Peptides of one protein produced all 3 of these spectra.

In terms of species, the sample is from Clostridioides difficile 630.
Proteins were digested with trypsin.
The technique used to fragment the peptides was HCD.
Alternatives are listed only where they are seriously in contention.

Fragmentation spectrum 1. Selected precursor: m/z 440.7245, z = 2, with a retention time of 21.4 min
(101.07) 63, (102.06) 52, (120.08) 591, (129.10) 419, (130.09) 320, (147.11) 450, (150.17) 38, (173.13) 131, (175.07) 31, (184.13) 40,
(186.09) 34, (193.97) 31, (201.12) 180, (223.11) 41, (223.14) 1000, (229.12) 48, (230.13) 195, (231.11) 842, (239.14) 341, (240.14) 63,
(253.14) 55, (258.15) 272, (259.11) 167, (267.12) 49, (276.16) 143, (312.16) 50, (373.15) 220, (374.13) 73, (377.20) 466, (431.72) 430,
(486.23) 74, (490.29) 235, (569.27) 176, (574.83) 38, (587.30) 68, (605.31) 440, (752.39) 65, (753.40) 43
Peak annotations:
y1 +K: 147.11
y2 +E: 276.16
y3 +T: 377.20
y4 +L: 490.29
y5 +D: 605.31
y6 +F: 752.39
y1-H2O: 129.10
y1-NH3: 130.09
y2-H2O: 258.15
y5-H2O: 587.30
b2-NH3: 259.11
b3-H2O: 373.15
b3-NH3: 374.13
b4-H2O: 486.23
a1: 101.07
parent-H2O^2: 431.72
DL-CO internal: 201.12
DL internal: 229.12
E immonium: 102.06
F immonium: 120.08
Match: QFDLTEK
Confidence: 99%

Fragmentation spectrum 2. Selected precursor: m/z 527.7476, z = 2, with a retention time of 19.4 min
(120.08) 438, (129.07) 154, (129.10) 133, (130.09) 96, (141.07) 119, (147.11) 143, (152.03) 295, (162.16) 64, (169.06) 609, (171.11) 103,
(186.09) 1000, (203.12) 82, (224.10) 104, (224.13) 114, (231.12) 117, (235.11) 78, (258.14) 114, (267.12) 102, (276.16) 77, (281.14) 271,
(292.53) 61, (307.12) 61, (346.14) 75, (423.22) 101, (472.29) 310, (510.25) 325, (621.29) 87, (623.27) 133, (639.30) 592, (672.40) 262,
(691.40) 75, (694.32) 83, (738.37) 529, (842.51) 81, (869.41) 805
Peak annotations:
y1 +K: 147.11
y2 +E: 276.16
y3 +F: 423.22
y4 +S: 510.25
y5 +E: 639.30
y6 +V: 738.37
y7 +M: 869.41
b2 +GQ: 186.09
y1-H2O: 129.10
y1-NH3: 130.09
y2-H2O: 258.14
y5-H2O: 621.29
b2-NH3: 169.06
MV-CO internal: 203.12
MV internal: 231.12
SF internal: 235.11
F immonium: 120.08
Match: GQMVESFEK
Confidence: 99%

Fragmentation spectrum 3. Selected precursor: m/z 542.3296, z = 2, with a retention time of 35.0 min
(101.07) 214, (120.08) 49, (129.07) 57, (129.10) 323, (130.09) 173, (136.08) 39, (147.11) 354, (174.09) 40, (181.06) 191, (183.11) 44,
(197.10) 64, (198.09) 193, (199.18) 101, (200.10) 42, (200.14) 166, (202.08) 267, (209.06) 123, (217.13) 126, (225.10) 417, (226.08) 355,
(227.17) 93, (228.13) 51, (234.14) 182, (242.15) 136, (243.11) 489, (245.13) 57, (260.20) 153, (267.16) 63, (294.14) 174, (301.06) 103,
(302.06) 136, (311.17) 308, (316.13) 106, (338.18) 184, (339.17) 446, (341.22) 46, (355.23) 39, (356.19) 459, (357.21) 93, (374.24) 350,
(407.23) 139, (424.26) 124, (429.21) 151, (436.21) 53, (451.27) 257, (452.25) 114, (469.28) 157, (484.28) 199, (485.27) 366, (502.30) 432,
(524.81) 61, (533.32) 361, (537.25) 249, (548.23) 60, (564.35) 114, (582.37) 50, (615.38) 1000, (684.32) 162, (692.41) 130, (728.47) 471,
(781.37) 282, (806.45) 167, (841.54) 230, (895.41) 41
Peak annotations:
y1 +K: 147.11
y2 +L: 260.20
y3 +N: 374.24
y4 +Q: 502.30
y5 +I: 615.38
y6 +L: 728.47
y7 +L: 841.54
b2 +QN: 243.11
b3 +L: 356.19
b4 +L: 469.28
b5 +I: 582.37
y1-H2O: 129.10
y1-NH3: 130.09
y3-NH3: 357.21
y4-H2O: 484.28
y4-NH3: 485.27
b2-H2O: 225.10
b2-NH3: 226.08
b3-H2O: 338.18
b3-NH3: 339.17
b4-H2O: 451.27
b4-NH3: 452.25
b5-H2O: 564.35
b6-H2O: 692.41
b7-H2O: 806.45
a1: 101.07
parent-H2O^2: 533.32
LL-CO internal: 199.18
NL-CO internal: 200.14
LL internal: 227.17
NL internal: 228.13
IQ internal: 242.15
NLL internal: 341.22
LIQ internal: 355.23
Match: QNLLIQNLK
Confidence: 99%
Looks chimeric with: NSNIVAQNPFTSDSK (3+), giving b2 202.08, y2 234.14, b3 316.13, b4 429.21, y4 436.21, y5 537.25, y6 684.32, y7 781.37, y8 895.41

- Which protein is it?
  peptidylprolyl isomerase (prsA, Q185D5).

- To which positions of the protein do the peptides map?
  QFDLTEK (183-189), GQMVESFEK (297-305), QNLLIQNLK (355-363).

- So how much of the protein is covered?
  25 of 380 residues, which is 7%.